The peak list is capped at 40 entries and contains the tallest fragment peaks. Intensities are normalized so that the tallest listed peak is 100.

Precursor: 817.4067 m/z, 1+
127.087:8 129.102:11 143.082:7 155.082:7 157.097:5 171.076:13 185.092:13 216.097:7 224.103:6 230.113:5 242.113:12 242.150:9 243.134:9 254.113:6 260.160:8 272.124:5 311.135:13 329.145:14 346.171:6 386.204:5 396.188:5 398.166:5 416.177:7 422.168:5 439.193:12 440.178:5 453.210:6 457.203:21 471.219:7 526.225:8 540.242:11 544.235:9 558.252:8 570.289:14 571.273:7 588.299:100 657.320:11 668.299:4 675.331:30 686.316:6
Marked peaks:
y2+ +QI: 260.16
b2+ +PS: 185.09
b3+ +G: 242.11
b4+ +S: 329.15
b5+ +Q: 457.20
b6+ +T: 558.25
b7+ +Q: 686.32
y2-H2O+: 242.15
b4-H2O+: 311.14
b5-H2O+: 439.19
b5-NH3+: 440.18
b6-H2O+: 540.24
b7-H2O+: 668.30
a2+: 157.10
Assignment: PSGSQTQI
Probability correct: 55%
Could also be: AASPSGSQL (confidence 30%)
The fragments do not clearly separate these candidates.

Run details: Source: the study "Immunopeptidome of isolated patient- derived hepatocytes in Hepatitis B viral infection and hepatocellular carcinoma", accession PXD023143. Biological source: Homo sapiens. Sample details: extract: HLA-I bound peptides (immunoprecipitation). No digest: the peptides were measured without adding a protease. Run on Orbitrap Fusion Lumos, fragmented with HCD.